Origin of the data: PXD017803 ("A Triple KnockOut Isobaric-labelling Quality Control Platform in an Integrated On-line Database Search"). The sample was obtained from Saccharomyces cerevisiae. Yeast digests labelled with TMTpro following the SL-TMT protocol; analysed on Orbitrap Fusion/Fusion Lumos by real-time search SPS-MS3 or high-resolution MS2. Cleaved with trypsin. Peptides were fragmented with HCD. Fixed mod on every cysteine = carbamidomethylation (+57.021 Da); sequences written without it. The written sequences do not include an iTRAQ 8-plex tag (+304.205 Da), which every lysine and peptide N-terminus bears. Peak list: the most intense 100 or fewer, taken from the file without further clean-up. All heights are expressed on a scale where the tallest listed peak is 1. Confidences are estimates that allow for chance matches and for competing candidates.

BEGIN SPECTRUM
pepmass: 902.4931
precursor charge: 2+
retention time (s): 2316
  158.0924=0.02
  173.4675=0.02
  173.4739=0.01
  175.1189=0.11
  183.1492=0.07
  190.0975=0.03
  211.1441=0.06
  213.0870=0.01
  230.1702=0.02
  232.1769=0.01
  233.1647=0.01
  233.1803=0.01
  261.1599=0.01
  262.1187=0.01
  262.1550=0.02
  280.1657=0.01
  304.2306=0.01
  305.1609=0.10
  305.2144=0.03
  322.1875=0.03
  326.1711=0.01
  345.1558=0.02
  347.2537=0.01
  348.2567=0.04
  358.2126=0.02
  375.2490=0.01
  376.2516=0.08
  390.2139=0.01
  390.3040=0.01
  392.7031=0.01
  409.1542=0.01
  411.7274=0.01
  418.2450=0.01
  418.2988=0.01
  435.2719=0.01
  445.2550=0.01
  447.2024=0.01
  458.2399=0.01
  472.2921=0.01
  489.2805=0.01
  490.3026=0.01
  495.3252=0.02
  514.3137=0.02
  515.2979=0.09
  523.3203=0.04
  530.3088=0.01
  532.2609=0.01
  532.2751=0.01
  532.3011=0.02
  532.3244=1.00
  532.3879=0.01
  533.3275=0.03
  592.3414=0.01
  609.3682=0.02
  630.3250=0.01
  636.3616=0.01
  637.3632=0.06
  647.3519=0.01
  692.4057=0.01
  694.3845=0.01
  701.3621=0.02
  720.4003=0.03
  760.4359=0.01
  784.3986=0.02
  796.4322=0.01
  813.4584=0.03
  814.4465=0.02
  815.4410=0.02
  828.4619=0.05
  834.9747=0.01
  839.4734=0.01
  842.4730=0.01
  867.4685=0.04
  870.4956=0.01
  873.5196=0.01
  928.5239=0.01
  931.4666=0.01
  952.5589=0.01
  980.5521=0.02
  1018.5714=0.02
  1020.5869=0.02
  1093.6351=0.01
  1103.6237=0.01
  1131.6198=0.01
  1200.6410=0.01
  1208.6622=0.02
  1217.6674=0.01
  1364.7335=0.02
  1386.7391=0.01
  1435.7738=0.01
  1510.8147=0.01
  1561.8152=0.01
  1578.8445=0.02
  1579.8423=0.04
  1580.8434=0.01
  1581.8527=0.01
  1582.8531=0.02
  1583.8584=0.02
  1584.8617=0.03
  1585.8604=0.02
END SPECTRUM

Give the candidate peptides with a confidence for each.
  AFNM[Oxidation]FILDPIFR, probability 99%

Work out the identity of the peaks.
175.1189: y(1); 322.1875: y(2); 435.2719: y(3); 532.3244: y(4); 647.3519: y(5); 760.4359: y(6); 873.5196: y(7); 1020.5869: y(8); 376.2516: b(1); 523.3203: b(2); 637.3632: b(3); 784.3986: b(4); 931.4666: b(5); 158.0924: y(1)-17; 305.1609: y(2)-17; 418.2450: y(3)-17; 514.3137: y(4)-18; 515.2979: y(4)-17; 630.3250: y(5)-17; 1103.6237: y(9)-64; 1217.6674: y(10)-64; 1364.7335: y(11)-64; 720.4003: b(4)-64; 867.4685: b(5)-64; 980.5521: b(6)-64; 1093.6351: b(7)-64; 1208.6622: b(8)-64; 348.2567: a(1); 495.3252: a(2); 609.3682: a(3); 870.4956: parent-64(2+); 183.1492: int(PI-28); 211.1441: int(PI); 213.0870: int(DP); 233.1647: int(FI-28); 261.1599: int(FI); 262.1187: int(FN); 326.1711: int(LDP); 358.2126: int(PIF); 409.1542: int(FNM[Oxidation]); 305.2144: tag ion; 533.3275: y(4) M+1

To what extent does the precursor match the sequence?
m/z (calc) = 902.4921; error = +1.1 ppm.

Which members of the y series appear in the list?
y1, y2, y3, y4, y5, y6, y7 and y8.

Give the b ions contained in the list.
b1, b2, b3, b4 and b5.